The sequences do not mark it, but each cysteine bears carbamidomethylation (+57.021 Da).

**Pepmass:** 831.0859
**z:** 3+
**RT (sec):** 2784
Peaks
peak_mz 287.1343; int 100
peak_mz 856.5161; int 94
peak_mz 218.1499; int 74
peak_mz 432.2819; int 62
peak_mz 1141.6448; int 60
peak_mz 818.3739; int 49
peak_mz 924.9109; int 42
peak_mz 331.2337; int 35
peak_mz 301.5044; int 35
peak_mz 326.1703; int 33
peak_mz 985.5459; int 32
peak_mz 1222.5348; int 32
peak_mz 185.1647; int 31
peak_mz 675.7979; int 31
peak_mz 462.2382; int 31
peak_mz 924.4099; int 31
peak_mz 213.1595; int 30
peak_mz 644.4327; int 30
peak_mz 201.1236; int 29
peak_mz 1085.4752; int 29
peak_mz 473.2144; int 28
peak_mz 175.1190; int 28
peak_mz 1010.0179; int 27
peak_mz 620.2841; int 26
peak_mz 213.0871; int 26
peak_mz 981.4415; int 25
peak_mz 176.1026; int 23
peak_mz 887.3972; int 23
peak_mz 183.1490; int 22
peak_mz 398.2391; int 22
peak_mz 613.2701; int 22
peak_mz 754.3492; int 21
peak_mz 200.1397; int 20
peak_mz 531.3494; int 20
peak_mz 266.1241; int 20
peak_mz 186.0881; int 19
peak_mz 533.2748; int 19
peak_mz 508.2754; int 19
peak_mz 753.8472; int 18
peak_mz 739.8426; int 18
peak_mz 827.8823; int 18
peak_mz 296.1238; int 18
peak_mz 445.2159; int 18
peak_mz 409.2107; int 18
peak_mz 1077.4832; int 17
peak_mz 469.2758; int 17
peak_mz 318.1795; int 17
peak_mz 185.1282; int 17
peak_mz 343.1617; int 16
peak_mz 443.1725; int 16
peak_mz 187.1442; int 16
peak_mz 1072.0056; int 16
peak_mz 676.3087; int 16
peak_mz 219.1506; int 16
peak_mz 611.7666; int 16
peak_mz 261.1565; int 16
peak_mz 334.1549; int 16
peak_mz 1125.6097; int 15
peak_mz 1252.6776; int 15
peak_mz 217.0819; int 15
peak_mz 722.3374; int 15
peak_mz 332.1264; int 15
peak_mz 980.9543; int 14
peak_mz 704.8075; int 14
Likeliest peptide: TGQWFEHQAHQGVEPDIVTLAK
Confidence: very strong, 99%
Next best: none close
PTMs: none
Calculated mass: 2490.2292 Da
Precursor error: +2.7 ppm
Intensity explained: 68%
Identified fragments: b3 287.1343; y8 856.5161; y2 218.1499; y4 432.2819; y11 1141.6448; b14++ 818.3739; b16++ isotope 924.9109; y3 331.2337; int VEP 326.1703; y9 985.5459; b10 1222.5348; int IV-CO 185.1647; b11++ 675.7979; b16++ 924.4099; int IV 213.1595; y6 644.4327; y2-NH3 201.1236; b9 1085.4752; b4 473.2144; y18++ 1010.0179; b5 620.2841; int PD 213.0871; b13++ isotope 754.3492; y2-H2O 200.1397; y5 531.3494; int HQ 266.1241; int GQ 186.0881; b13++ 753.8472; a4 445.2159; int LA 185.1282; b19-H2O++ 1072.0056; y2 isotope 219.1506; b10++ 611.7666; int WF 334.1549; y12-NH3 1252.6776; b17++ 980.9543

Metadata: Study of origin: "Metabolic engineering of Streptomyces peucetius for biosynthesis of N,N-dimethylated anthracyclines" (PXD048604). Sample from Streptomyces peucetius subsp. caesius. Biomass lysed in SDS buffer, chloroform-methanol precipitation, RapiGest, DTT/iodoacetamide, trypsin digestion, StageTip C18 desalting; nanoLC (HSS T3 C18) on Q Exactive HF, positive DDA, MaxQuant LFQ. Protein cleavage by trypsin. Peptides were fragmented with HCD and the spectra were recorded on Q Exactive HF.